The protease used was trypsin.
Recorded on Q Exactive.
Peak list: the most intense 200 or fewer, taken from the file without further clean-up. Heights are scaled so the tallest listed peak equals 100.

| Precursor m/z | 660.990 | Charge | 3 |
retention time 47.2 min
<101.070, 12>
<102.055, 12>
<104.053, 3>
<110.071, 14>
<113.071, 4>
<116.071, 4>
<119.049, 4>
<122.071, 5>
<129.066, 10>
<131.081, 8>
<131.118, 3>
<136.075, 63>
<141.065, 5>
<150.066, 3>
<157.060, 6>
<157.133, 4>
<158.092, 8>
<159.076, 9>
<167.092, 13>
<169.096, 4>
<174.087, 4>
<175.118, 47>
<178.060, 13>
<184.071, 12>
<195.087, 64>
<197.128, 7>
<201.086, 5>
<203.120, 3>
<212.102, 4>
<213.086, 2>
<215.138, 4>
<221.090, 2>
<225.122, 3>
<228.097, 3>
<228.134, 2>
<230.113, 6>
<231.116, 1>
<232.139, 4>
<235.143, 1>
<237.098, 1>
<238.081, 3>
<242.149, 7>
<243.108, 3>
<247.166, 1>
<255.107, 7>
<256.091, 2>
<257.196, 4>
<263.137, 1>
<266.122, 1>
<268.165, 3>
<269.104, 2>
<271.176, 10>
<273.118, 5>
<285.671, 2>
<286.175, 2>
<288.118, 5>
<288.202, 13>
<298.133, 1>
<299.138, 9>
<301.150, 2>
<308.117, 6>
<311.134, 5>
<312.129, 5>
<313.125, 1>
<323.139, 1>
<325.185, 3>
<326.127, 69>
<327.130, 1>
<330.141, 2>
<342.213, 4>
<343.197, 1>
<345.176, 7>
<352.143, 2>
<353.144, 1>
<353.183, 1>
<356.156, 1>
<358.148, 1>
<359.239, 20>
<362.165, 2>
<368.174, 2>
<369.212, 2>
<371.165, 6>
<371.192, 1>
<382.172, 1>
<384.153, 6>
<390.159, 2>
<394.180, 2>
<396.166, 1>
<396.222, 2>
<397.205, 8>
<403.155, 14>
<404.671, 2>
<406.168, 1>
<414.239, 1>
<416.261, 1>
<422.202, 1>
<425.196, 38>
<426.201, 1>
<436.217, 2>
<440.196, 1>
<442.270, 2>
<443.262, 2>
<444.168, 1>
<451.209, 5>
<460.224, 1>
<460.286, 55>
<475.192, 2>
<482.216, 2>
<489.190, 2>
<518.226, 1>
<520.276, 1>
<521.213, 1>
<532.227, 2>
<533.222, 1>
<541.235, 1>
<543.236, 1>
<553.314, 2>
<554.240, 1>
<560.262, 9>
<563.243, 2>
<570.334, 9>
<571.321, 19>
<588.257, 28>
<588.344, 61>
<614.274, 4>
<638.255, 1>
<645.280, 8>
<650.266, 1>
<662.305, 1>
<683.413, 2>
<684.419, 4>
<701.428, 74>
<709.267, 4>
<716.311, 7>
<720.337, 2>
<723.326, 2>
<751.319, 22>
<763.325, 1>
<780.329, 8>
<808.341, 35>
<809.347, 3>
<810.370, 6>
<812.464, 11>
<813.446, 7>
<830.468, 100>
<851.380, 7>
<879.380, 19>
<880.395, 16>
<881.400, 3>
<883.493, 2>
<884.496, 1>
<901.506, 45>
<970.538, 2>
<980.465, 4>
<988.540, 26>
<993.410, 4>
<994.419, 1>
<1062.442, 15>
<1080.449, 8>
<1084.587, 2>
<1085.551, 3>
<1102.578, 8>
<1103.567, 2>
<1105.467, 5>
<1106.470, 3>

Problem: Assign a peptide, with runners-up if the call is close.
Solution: GHMVYYGANSAELQTAIR (99%)

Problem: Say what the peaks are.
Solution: 101.07 is immonium Q, 102.06 is immonium E, 104.05 is immonium M, 110.07 is immonium H, 129.07 is internal-GA, 131.08 is internal-SA-CO, 136.08 is immonium Y, 141.07 is internal-SA-H2O, 158.09 is y1-NH3, 159.08 is internal-SA, 167.09 is a2, 175.12 is y1, 195.09 is b2, 201.09 is internal-AE, 203.12 is internal-MV-CO, 212.10 is internal-QT-H2O, 221.09 is internal-YG, 230.11 is internal-QT, 231.12 is internal-MV, 235.14 is internal-VY-CO, 242.15 is internal-LQ, 243.11 is internal-GAN, 255.11 is internal-ANS-H2O, 263.14 is internal-VY, 268.17 is internal-TAI-H2O, 269.10 is internal-HM, 271.18 is y2-NH3, 273.12 is internal-ANS, 285.67 is y5-H2O^2, 286.18 is internal-TAI, 288.12 is internal-SAE, 288.20 is y2, 298.13 is a3, 299.14 is internal-YY-CO, 301.15 is internal-QTA, 308.12 is b3-H2O, 325.19 is internal-LQT-H2O, 326.13 is b3, 327.13 is internal-YY, 330.14 is internal-GANS, 342.21 is y3-NH3, 343.20 is internal-LQT, 353.18 is internal-ELQ-H2O, 359.24 is y3, 368.17 is internal-HMV, 371.19 is internal-ELQ, 384.15 is internal-YYG, 394.18 is internal-MVY, 404.67 is b7^2, 406.17 is internal-YGAN, 425.20 is b4, 426.20 is internal-VYY, 440.20 is b8^2, 442.27 is y4-H2O, 443.26 is y4-NH3, 460.29 is y4, 560.26 is a5, 570.33 is y5-H2O, 571.32 is y5-NH3, 588.26 is b5, 588.34 is y5, 683.41 is y6-H2O, 701.43 is y6, 723.33 is a6, 751.32 is b6, 808.34 is b7, 809.35 is b7 isotope, 812.46 is y7-H2O, 813.45 is y7-NH3, 830.47 is y7, 851.38 is a8, 879.38 is b8, 883.49 is y8-H2O, 884.50 is y8-H2O isotope, 901.51 is y8, 970.54 is y9-H2O, 988.54 is y9, 993.41 is b9, 994.42 is b9 isotope, 1062.44 is b10-H2O, 1080.45 is b10, 1085.55 is y10-NH3, 1102.58 is y10